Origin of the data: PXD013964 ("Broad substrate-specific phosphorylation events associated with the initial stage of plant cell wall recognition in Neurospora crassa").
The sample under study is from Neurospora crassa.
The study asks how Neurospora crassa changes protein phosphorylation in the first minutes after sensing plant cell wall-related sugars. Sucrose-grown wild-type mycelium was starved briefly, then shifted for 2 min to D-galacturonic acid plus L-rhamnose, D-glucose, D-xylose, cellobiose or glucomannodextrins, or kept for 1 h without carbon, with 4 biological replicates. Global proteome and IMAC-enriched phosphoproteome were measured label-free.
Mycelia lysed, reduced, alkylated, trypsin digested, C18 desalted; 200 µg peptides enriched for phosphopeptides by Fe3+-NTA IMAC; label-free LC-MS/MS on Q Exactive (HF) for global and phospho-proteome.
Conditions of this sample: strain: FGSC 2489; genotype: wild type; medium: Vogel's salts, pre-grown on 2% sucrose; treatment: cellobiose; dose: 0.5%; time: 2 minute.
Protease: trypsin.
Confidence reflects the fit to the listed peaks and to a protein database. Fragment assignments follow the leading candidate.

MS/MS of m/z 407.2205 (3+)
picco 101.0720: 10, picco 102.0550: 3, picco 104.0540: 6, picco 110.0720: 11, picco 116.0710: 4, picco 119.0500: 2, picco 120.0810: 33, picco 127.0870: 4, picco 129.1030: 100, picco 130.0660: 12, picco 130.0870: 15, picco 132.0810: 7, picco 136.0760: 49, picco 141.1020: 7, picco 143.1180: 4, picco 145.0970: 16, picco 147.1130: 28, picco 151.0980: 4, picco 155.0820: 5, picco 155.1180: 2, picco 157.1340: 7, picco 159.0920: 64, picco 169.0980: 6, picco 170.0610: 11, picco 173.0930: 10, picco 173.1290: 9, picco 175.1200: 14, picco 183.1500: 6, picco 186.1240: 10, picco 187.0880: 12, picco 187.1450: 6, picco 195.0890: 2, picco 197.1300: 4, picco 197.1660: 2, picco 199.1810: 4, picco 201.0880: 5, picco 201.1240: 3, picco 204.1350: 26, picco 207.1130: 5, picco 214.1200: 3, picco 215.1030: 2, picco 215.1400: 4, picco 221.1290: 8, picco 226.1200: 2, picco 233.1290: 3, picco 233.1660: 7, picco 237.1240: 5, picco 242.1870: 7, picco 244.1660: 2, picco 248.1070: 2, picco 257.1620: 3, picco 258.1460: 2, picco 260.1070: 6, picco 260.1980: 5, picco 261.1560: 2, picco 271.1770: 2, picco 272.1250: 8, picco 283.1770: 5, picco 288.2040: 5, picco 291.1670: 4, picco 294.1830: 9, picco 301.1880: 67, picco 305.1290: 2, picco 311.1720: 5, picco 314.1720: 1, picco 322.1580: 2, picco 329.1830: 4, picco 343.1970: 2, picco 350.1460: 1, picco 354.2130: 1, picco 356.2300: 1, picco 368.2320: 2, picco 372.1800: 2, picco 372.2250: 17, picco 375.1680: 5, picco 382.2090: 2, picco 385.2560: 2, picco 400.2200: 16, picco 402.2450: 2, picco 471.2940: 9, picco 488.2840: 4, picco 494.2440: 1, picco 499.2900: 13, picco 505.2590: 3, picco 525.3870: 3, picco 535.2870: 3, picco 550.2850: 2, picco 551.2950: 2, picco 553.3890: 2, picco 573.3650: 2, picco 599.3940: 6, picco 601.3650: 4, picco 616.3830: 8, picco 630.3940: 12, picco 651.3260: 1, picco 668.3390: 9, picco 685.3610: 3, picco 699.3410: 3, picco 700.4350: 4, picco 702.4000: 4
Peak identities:
int PG-CO 127.0870
y1-H2O 129.1030
y1-NH3 130.0870
Y immonium 136.0760
y1 147.1130
y3++ 151.0980
int PG 155.0820
W immonium 159.0920
b2-NH3 169.0980
int GE[+14.0157]-CO 173.0930
b2 186.1240
int GE[+14.0157] 201.0880
y2 204.1350
int E[+14.0157]A 215.1030
int APG 226.1200
int GE[+14.0157]A 272.1250
y3-H2O 283.1770
y3 301.1880
b3-H2O 311.1720
int E[+14.0157]AV 314.1720
b3 329.1830
y4-H2O 354.2130
y4 372.2250
b4-H2O 382.2090
b4 400.2200
a5 471.2940
b5 499.2900
y5 535.2870
b6-NH3 668.3390
Possible identities:
- KGE[+14.0157]AVWYAPGK	0.85
- other	0.15
Mods: methylation on E3
Elemental formula: C58H86N14O15
Calculated mass: 1218.6397 Da
Precursor mass error: -0.0 ppm
Bonds covered: 9 of 10
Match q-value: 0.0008
Source protein: NADP-specific glutamate dehydrogenase (gdh, P00369)
Order not shown by the fragments: K1-G2